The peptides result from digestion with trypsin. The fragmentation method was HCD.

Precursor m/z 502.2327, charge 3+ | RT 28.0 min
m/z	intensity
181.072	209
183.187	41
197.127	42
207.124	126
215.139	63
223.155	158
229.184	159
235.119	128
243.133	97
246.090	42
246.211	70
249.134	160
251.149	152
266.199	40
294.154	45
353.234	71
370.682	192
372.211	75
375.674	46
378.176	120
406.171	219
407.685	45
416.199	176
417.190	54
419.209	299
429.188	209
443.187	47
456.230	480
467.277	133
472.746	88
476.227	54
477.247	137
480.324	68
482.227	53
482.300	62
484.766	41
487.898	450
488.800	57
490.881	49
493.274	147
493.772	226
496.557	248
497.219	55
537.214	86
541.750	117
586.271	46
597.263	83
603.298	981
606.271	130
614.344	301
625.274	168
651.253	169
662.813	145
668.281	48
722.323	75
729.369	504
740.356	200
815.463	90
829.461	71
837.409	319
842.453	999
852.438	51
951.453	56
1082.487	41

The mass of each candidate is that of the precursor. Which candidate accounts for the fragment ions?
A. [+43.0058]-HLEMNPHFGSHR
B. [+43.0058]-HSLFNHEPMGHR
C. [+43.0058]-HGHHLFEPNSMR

Answer: A, [+43.0058]-HLEMNPHFGSHR.

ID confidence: 99%
Explained peaks:
603.30: y5
456.23: y4
837.41: y7
419.21: y7²⁺
496.56: precursor-NH3³⁺
181.07: b1
429.19: int(HFGS)
740.36: y6
370.68: y6²⁺
651.25: b5-NH3
662.81: y11²⁺
606.27: y10²⁺
541.75: y9²⁺
597.26: b10²⁺
951.45: y8
476.23: y8²⁺
668.28: b5
443.19: b7-NH3²⁺
586.27: y5-NH3
294.15: b2
1082.49: y9